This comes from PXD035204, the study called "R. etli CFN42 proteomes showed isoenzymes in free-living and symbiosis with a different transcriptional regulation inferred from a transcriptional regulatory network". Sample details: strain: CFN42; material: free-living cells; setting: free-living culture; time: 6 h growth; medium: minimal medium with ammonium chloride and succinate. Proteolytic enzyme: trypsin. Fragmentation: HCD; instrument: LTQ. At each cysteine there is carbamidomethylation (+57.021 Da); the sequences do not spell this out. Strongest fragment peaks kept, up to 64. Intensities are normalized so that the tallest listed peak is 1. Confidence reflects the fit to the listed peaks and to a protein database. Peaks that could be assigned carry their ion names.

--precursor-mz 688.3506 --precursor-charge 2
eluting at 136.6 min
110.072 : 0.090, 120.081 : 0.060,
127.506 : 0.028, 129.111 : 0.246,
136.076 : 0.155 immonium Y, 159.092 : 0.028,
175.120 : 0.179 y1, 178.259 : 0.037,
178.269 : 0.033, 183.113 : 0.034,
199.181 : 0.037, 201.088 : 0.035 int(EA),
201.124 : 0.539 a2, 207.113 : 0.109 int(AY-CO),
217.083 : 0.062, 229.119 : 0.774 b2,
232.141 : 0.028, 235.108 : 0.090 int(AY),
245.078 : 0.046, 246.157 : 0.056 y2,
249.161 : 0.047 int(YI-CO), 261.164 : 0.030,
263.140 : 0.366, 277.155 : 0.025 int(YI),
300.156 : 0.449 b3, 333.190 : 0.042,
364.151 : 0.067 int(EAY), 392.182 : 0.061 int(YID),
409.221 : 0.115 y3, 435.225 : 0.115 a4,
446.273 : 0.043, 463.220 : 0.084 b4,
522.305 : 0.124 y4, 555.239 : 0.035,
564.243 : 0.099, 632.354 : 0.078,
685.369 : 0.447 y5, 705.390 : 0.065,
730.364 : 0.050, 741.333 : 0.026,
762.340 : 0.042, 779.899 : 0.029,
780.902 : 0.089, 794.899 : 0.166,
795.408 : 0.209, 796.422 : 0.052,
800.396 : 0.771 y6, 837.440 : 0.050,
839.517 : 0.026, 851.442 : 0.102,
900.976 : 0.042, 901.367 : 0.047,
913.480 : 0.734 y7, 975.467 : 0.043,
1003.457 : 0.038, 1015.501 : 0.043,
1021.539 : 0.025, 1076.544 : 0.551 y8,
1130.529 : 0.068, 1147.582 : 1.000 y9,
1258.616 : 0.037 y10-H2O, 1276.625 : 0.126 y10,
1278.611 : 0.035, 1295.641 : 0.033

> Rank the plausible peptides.
VEAYIDYLYAR (firm, 99%)
Likely interfering peptide: DEDGYYWITGR [z=2] - y2 = 232.141, b2 = 245.078, y3 = 333.190, y4 = 446.273, y5 = 632.354, y8 = 1015.501, y9 = 1130.529